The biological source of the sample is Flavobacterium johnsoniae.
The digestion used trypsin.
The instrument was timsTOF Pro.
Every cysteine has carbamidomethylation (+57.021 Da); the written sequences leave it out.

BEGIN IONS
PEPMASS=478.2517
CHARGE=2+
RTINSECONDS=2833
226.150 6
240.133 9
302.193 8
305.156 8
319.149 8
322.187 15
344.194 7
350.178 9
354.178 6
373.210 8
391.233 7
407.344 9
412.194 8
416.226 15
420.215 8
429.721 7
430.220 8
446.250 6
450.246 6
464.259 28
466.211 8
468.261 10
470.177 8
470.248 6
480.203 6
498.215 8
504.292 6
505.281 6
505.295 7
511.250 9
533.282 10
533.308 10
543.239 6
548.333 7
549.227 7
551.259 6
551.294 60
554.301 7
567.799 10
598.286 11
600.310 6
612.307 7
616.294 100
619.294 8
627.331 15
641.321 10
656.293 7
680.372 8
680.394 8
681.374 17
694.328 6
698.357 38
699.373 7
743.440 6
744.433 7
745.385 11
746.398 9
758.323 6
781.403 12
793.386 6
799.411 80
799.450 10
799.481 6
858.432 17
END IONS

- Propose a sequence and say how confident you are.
  - GVTFTQFR, probability 99%

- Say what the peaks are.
  322.187 (y2), 450.246 (y3), 551.294 (y4), 698.357 (y5), 799.411 (y6), 533.282 (y4-H2O), 240.133 (b3-H2O)

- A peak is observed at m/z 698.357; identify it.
  That's y5 at m/z 698.357, in other words the last 5 residues (FTQFR), charge 1+.

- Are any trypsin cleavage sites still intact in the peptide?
  There are none.

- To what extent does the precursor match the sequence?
  The calculated value is m/z 478.2534, and the resulting error is -3.6 ppm.